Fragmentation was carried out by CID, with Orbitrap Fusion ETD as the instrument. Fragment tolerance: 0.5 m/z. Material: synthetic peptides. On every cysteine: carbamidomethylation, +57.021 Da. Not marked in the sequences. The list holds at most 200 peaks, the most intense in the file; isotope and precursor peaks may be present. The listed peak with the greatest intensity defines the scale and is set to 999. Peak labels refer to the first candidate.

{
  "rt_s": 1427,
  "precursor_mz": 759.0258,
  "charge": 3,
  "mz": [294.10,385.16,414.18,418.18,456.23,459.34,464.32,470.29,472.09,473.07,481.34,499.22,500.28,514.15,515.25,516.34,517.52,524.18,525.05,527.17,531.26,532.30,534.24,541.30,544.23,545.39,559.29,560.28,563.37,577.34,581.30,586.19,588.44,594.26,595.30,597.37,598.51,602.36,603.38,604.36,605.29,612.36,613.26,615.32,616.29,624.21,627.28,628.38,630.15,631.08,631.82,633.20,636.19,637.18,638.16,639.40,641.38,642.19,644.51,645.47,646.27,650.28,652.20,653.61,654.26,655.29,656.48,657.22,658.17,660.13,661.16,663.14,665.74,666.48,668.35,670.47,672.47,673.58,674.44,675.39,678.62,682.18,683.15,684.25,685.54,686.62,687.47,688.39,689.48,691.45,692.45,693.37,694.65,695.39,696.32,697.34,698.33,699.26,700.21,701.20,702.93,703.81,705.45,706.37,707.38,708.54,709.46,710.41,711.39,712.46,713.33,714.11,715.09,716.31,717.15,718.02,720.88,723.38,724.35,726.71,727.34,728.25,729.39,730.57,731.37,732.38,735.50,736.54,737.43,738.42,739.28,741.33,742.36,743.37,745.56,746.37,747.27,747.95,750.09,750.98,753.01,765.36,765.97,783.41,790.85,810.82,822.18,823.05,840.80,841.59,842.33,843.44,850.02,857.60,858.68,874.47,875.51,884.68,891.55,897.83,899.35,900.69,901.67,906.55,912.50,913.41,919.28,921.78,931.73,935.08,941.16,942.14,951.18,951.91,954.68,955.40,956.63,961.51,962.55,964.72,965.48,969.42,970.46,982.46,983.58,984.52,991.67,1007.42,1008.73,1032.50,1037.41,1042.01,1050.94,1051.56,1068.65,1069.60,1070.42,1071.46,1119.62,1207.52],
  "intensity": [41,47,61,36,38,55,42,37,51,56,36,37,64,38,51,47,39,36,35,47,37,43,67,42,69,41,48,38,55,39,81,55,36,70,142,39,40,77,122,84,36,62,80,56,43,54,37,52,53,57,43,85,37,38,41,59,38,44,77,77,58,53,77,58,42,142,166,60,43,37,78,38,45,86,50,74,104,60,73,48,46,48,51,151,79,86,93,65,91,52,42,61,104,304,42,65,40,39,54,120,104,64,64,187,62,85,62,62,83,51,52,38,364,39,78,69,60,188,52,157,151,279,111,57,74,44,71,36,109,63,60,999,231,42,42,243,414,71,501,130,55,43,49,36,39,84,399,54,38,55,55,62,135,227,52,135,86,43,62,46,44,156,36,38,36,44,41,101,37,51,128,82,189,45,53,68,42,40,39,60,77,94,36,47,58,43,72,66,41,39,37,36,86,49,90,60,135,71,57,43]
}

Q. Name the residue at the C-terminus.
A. D, aspartate.

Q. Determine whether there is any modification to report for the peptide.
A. No modifications to list.

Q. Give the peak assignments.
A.
ion	m/z
b(14)++	747.27
b(19)+++	715.09
y(16)++	951.18
y(15)++	900.69
y(5)	655.29
y(9)	1070.42
y(14)++	850.02
b(17)++	941.16
b(11)++	603.38
y(18)+++	701.20
y(8)	969.42
b(10)	1068.65
y(18)++	1050.94
b(15)++	810.82
y(9) iso1	1071.46
b(10) iso1	1069.60
y(10)	1207.52
y(2)	294.10
b(6)	577.34
y(6)	783.41
y(8) iso1	970.46

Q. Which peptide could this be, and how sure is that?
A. SSSLTTHQIIHTGEKPYTCD [confident]